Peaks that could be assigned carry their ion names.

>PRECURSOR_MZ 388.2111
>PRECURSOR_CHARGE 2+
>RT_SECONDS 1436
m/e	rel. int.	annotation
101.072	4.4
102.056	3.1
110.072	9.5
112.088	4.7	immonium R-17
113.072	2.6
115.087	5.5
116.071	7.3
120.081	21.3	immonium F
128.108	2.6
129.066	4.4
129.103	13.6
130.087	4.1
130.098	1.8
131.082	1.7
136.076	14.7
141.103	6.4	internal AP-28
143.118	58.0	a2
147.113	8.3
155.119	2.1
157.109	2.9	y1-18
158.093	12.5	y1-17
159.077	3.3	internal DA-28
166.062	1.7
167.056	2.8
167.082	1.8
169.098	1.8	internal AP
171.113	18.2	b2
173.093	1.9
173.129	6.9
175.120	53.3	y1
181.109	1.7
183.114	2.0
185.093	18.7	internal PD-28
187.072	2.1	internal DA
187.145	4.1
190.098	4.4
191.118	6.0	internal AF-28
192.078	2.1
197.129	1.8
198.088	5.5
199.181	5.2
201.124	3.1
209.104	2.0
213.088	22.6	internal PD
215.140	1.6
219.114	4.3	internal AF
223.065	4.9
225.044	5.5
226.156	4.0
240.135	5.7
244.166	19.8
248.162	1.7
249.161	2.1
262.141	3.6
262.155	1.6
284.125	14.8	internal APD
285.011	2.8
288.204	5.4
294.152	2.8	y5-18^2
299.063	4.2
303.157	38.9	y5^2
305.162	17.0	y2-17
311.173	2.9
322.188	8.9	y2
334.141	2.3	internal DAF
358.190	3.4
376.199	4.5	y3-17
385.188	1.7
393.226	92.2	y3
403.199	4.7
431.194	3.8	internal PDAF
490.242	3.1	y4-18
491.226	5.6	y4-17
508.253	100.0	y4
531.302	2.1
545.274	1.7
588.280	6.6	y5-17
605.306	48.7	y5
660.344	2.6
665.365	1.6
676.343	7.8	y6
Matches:
1. VAPDAFR - near certain
Mods: none; Mass error: +6.7 ppm; Share of listed intensity explained: 73%; Backbone bonds with an ion: 6 of 6; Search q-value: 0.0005; Source protein: Leucine rich alpha-2-glycoprotein 1 (LRG1, A0A9L0T558); Location: 346-352; Taxon: Equus caballus; Observed mass: 774.408 Da; Residues the ladder does not order: none

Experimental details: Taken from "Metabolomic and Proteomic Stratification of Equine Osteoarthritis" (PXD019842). The sample material stems from Equus caballus. Recorded for this sample: material: synovial fluid; extract: native (no depletion). Digestion was done with trypsin. Source instrument: Q Exactive.